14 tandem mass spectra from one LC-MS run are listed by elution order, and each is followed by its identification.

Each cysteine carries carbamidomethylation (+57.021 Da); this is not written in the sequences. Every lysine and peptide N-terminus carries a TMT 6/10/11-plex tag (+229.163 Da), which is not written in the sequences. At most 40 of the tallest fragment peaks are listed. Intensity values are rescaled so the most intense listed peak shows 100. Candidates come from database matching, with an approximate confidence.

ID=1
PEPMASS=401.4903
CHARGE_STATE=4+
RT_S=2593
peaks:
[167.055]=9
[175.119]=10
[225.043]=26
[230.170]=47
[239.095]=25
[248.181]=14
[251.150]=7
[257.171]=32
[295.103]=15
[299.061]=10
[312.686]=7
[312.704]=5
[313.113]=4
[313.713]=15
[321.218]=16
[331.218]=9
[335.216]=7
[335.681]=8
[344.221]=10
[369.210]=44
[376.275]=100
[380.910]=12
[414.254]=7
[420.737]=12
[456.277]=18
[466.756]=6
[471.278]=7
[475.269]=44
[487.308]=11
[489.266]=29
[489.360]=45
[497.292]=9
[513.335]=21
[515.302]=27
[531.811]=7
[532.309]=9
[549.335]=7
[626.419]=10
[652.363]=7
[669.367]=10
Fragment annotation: 376.275 = y1 +K, 513.335 = y2 +H, 257.171 = y2²⁺, 626.419 = y3 +I, 313.713 = y3²⁺, 549.335 = b2 +YR, 420.737 = b5²⁺ +HPG, 489.266 = b6²⁺ +H, 532.309 = b2-NH3, 669.367 = b3-NH3, 230.170 = whole tag
Top hit: YRHPGHIHK (99%)
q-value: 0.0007
Taxon: Homo sapiens
Residues the ladder does not order: Y1-R2, H3-G5

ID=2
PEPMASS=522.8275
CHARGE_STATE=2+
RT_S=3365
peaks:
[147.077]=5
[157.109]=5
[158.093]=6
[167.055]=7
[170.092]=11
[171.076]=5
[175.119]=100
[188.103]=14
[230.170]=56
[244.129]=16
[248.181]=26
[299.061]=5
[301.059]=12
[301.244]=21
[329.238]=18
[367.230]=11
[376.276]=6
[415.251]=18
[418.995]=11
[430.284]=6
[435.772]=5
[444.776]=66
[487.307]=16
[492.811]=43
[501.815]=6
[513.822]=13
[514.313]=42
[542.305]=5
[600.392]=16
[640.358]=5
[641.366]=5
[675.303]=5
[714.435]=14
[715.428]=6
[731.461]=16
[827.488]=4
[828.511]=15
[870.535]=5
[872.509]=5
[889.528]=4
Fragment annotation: 175.119 = y1 +R, 329.238 = b1 +V, 430.284 = b2 +T, 487.307 = b3 +G, 600.392 = b4 +L, 714.435 = b5 +N, 870.535 = b6 +R, 435.772 = b6²⁺, 157.109 = y1-H2O, 158.093 = y1-NH3, 301.244 = a1, 513.822 = precursor-H2O²⁺, 514.313 = precursor-NH3²⁺, 230.170 = whole tag
Top hit: VTGLNRR (95%)
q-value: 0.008
Taxon: Homo sapiens
Residues the ladder does not order: none

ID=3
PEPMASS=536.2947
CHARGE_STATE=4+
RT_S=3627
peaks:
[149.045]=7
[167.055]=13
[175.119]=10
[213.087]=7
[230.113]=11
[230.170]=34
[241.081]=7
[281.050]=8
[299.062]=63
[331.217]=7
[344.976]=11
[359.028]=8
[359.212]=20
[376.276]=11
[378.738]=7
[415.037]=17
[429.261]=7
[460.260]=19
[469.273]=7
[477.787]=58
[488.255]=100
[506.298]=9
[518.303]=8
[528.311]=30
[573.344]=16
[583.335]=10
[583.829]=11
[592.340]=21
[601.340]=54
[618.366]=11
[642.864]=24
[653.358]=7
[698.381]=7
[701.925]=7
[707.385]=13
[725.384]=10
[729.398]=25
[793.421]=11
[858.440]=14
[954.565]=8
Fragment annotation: 376.276 = y1 +K, 378.738 = y4²⁺ +HSR, 429.261 = y5²⁺ +T, 954.565 = y6 +P, 477.787 = y6²⁺, 528.311 = y7²⁺ +T, 592.340 = y8²⁺ +Q, 642.864 = y9²⁺ +T, 707.385 = y10²⁺ +E, 359.212 = b1 +E, 488.255 = b2 +E, 601.340 = b3 +I, 729.398 = b4 +Q, 858.440 = b5 +E, 469.273 = y6-NH3²⁺, 583.829 = y8-NH3²⁺, 698.381 = y10-H2O²⁺, 583.335 = b3-H2O, 331.217 = a1, 460.260 = a2, 573.344 = a3, 230.113 = internal TQ, 230.170 = whole tag
Top hit: EEIQETQTPTHSRK (99%)
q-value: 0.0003
Taxon: Homo sapiens
Residues the ladder does not order: H11-R13

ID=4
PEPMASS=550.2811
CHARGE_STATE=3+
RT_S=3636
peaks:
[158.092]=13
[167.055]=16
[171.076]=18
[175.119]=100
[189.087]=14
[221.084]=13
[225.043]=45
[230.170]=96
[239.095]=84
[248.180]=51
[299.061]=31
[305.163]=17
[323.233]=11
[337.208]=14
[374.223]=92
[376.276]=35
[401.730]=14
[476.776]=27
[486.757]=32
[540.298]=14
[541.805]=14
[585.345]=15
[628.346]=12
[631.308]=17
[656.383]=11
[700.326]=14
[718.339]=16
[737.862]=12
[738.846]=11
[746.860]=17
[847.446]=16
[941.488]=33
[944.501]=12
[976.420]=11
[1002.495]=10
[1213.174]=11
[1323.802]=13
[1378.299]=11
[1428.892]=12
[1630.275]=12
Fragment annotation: 175.119 = y1 +R, 337.208 = y6²⁺, 401.730 = y7²⁺ +E, 374.223 = b2 +GS, 631.308 = b4 +PC, 718.339 = b5 +S, 976.420 = b7 +EE, 737.862 = b12²⁺, 158.092 = y1-NH3, 585.345 = y5-NH3, 656.383 = y6-NH3, 700.326 = b5-H2O, 230.170 = whole tag
Top hit: GSPCSEEAGTLRR (99%)
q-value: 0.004
Taxon: Homo sapiens
Residues the ladder does not order: G1-S2, P3-C4, A8-R12

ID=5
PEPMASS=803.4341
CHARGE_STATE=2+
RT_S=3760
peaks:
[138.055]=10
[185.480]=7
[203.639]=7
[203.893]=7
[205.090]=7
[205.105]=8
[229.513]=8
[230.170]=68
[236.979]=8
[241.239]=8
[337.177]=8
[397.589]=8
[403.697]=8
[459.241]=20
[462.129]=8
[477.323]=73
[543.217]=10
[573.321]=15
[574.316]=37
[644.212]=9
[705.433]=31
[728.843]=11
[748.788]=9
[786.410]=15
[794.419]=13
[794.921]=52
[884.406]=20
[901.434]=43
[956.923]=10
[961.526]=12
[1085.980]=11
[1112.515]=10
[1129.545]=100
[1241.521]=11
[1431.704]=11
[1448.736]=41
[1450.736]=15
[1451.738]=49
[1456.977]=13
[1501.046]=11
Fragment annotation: 477.323 = y2 +TK, 705.433 = y4 +LD, 574.316 = y8²⁺, 459.241 = b2 +ND, 786.410 = b5 +RGN, 901.434 = b6 +D, 1129.545 = b8 +LD, 884.406 = b6-NH3, 1112.515 = b8-NH3, 794.419 = precursor-H2O²⁺, 794.921 = precursor-NH3²⁺, 230.170 = whole tag
Top hit: NDRGNDLDTK (90%)
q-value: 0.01
Taxon: Homo sapiens
Residues the ladder does not order: N1-D2, R3-N5, L7-D8, T9-K10

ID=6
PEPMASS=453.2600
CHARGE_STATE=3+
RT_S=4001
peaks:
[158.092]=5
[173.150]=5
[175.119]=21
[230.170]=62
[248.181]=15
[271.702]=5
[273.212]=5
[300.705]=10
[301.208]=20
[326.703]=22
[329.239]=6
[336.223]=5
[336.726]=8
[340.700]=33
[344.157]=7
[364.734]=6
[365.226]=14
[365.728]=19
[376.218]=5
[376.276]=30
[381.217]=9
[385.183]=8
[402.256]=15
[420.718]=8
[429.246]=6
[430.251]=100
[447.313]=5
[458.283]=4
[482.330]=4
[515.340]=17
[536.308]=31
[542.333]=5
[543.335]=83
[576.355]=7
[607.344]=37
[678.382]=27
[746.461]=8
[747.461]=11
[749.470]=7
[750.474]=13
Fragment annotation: 376.276 = y1 +K, 536.308 = y2 +C, 607.344 = y3 +A, 678.382 = y4 +A, 301.208 = b1 +A, 430.251 = b2 +E, 543.335 = b3 +I, 340.700 = b4²⁺ +H, 376.218 = b5²⁺ +A, 273.212 = a1, 402.256 = a2, 515.340 = a3, 230.170 = whole tag
Top hit: AEIHAACK (99%)
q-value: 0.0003
Taxon: Homo sapiens
Residues the ladder does not order: none

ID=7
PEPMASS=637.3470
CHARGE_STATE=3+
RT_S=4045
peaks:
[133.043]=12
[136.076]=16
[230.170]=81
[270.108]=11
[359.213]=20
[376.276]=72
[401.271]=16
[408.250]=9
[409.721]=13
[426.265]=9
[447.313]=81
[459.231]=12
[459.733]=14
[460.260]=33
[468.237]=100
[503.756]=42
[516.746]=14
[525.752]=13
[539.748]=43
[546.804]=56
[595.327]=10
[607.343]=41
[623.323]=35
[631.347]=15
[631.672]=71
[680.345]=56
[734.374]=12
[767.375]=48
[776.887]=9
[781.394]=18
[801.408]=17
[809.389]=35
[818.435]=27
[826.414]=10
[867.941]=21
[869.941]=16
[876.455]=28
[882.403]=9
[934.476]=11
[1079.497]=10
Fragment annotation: 376.276 = y1 +K, 408.250 = y5²⁺, 546.804 = y7²⁺ +YN, 734.374 = y10²⁺ +PYD, 818.435 = b5, 409.721 = b5²⁺, 426.265 = b2-NH3, 801.408 = b5-NH3, 631.347 = precursor-H2O³⁺, 631.672 = precursor-NH3³⁺, 136.076 = immonium Y, 230.170 = whole tag
Top hit: GRPYDYNGPREK (90%)
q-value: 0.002
Taxon: Homo sapiens
Residues the ladder does not order: G1-R2, P3-D5, Y6-N7, G8-E11

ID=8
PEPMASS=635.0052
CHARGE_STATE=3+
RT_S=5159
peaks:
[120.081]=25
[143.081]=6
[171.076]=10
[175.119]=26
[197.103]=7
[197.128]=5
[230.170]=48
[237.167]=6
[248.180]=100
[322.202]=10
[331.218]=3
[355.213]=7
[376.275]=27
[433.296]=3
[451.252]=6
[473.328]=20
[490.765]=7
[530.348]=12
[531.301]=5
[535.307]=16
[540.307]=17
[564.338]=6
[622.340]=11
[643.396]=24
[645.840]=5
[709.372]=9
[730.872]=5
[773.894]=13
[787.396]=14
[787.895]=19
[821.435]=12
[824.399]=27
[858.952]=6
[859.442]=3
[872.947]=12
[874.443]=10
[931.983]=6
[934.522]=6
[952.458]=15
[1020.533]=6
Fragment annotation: 175.119 = y1 +R, 355.213 = y5²⁺, 540.307 = y8²⁺ +QIE, 331.218 = b1 +T, 535.307 = b3 +GF, 622.340 = b4 +S, 709.372 = b5 +S, 824.399 = b6 +D, 952.458 = b7 +Q, 451.252 = y3-NH3, 564.338 = y4-NH3, 821.435 = y6-NH3, 934.522 = y7-NH3, 531.301 = y8-H2O²⁺, 120.081 = immonium F, 230.170 = whole tag
Top hit: TGFSSDQIEQLHRR (99%)
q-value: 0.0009
Taxon: Homo sapiens
Residues the ladder does not order: G2-F3, I8-E9, Q10-R13

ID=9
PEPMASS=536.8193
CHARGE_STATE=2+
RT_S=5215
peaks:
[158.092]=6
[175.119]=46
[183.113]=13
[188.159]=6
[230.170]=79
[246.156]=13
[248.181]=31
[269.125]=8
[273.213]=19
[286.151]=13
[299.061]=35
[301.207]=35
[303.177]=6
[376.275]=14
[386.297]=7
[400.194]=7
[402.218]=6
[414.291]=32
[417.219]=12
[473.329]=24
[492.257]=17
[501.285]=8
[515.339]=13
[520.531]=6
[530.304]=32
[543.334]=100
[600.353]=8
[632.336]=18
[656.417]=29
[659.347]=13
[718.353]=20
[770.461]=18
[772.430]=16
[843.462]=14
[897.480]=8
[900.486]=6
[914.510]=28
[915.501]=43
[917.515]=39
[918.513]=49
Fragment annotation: 175.119 = y1 +R, 303.177 = y2 +Q, 417.219 = y3 +N, 530.304 = y4 +L, 659.347 = y5 +E, 772.430 = y6 +L, 301.207 = b1 +A, 414.291 = b2 +L, 543.334 = b3 +E, 656.417 = b4 +L, 770.461 = b5 +N, 158.092 = y1-NH3, 286.151 = y2-NH3, 400.194 = y3-NH3, 273.213 = a1, 386.297 = a2, 515.339 = a3, 230.170 = whole tag
Top hit: ALELNQR (99%)
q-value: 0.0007
Residues the ladder does not order: none

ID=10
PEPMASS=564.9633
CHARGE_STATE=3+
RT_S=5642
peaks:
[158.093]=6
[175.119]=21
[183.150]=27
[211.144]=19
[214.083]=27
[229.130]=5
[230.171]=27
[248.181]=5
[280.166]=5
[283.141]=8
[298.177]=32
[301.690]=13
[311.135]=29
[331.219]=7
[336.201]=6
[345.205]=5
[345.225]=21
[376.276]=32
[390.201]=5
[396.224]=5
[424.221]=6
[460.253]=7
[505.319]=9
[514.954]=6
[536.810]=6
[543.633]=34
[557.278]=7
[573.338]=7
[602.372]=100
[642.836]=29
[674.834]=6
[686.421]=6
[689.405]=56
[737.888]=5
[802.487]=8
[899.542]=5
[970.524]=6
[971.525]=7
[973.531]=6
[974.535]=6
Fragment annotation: 175.119 = y1 +R, 345.225 = y3 +VA, 460.253 = y4 +D, 573.338 = y5 +I, 686.421 = y6 +L, 536.810 = y9²⁺ +RET, 674.834 = b9²⁺, 158.093 = y1-NH3, 229.130 = y2-NH3, 557.278 = b3-CH4SO, 331.219 = a1, 543.633 = precursor-CH4SO³⁺, 230.171 = whole tag
Top hit: EM[+15.9949]DRETLIDVAR (90%)
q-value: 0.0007
Taxon: Homo sapiens
Residues the ladder does not order: E1-D3, R4-T6, V10-A11

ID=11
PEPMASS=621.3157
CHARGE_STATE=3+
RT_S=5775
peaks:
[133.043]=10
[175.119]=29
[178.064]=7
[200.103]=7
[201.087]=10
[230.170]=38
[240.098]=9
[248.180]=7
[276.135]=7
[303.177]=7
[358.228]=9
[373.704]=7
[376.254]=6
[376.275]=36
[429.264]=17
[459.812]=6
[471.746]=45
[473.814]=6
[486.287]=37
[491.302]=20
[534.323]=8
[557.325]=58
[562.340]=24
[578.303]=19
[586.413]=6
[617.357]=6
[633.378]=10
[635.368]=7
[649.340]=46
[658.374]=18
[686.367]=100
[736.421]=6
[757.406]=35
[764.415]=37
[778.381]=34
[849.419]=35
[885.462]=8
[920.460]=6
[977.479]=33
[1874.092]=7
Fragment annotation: 175.119 = y1 +R, 303.177 = y2 +Q, 578.303 = y4 +FQ, 649.340 = y5 +A, 778.381 = y6 +E, 849.419 = y7 +A, 920.460 = y8 +A, 977.479 = y9 +G, 358.228 = b1 +Q, 429.264 = b2 +A, 486.287 = b3 +G, 557.325 = b4 +A, 686.367 = b5 +E, 757.406 = b6 +A, 885.462 = b7 +Q, 658.374 = a5, 200.103 = internal AQ, 201.087 = internal AE, 276.135 = internal FQ, 230.170 = whole tag
Top hit: QAGAEAQGAAEAFQQR (99%)
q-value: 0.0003
Taxon: Homo sapiens
Residues the ladder does not order: F13-Q14

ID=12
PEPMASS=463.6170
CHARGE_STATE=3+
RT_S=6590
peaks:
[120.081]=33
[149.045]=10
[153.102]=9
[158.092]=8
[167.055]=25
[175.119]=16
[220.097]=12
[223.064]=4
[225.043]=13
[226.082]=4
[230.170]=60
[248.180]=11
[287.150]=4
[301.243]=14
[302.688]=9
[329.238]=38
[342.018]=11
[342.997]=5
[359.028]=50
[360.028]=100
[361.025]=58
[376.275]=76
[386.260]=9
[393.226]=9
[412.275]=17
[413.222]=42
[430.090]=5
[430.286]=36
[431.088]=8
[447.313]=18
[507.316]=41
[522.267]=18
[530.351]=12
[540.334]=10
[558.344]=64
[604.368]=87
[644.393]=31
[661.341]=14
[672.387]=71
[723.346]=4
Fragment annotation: 376.275 = y1 +K, 507.316 = y2 +M, 604.368 = y3 +P, 302.688 = y3²⁺, 329.238 = b1 +V, 430.286 = b2 +T, 558.344 = b3 +Q, 672.387 = b4 +N, 412.275 = b2-H2O, 540.334 = b3-H2O, 301.243 = a1, 530.351 = a3, 644.393 = a4, 230.170 = whole tag
Top hit: VTQNLPMK (99%)
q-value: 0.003
Taxon: Homo sapiens
Residues the ladder does not order: none

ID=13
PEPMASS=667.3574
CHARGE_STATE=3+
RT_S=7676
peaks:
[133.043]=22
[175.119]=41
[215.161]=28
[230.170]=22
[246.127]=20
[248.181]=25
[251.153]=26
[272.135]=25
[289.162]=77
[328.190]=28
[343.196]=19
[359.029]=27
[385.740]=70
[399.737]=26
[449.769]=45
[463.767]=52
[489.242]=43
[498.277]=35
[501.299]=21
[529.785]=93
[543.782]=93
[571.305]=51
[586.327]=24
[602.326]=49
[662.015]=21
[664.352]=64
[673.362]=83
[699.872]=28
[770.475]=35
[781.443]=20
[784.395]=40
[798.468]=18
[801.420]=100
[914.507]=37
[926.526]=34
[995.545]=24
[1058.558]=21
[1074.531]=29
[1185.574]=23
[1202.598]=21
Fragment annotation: 175.119 = y1 +R, 289.162 = y2 +N, 489.242 = y4 +AE, 602.326 = y5 +I, 673.362 = y6 +A, 801.420 = y7 +Q, 914.507 = y8 +I, 1074.531 = y9 +C, 1202.598 = y10 +Q, 501.299 = b2 +RD, 251.153 = b2²⁺, 343.196 = b4²⁺ +SP, 798.468 = b5 +I, 399.737 = b5²⁺, 926.526 = b6 +Q, 463.767 = b6²⁺, 543.782 = b7²⁺ +C, 664.352 = b9²⁺ +IQ, 699.872 = b10²⁺ +A, 272.135 = y2-NH3, 784.395 = y7-NH3, 1185.574 = y10-NH3, 571.305 = b3-NH3, 781.443 = b5-NH3, 770.475 = a5, 133.043 = immonium C(cam), 230.170 = whole tag
Top hit: RDSPIQCIQAIAENR (99%)
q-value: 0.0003
Taxon: Homo sapiens
Residues the ladder does not order: R1-D2, S3-P4, A12-E13

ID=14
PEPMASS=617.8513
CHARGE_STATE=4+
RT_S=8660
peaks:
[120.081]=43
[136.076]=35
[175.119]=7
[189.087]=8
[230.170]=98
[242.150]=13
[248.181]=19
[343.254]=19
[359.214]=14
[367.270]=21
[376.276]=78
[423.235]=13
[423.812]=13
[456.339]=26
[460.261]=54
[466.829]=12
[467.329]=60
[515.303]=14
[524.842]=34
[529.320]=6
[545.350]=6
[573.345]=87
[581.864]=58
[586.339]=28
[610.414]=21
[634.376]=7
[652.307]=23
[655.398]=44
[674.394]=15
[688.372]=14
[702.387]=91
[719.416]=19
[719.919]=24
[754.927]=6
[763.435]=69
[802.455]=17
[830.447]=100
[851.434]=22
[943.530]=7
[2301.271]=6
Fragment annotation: 376.276 = y1 +K, 367.270 = y2²⁺ +K, 423.812 = y3²⁺ +L, 467.329 = y4²⁺ +S, 524.842 = y5²⁺ +D, 581.864 = y6²⁺ +N, 655.398 = y7²⁺ +F, 719.919 = y8²⁺ +E, 763.435 = y9²⁺ +S, 359.214 = b1 +E, 460.261 = b2 +T, 573.345 = b3 +L, 702.387 = b4 +E, 830.447 = b5 +Q, 943.530 = b6 +L, 754.927 = y9-NH3²⁺, 545.350 = a3, 674.394 = a4, 802.455 = a5, 242.150 = internal QL, 120.081 = immonium F, 230.170 = whole tag
Top hit: ETLEQLSEFNDSLKK (99%)
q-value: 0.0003
Taxon: Homo sapiens
Residues the ladder does not order: none

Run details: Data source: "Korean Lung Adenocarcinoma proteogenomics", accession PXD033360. This sample is of Homo sapiens origin. Experimental condition: material: lung tissue; clinical group: never-smoker lung adenocarcinoma without EGFR or ALK alteration; extract: tryptic peptides, high-pH reversed-phase fraction, global proteome; fraction: 12. Proteolytic enzyme: trypsin. The peptide ions were fragmented by HCD; the mass spectrometer was Q Exactive.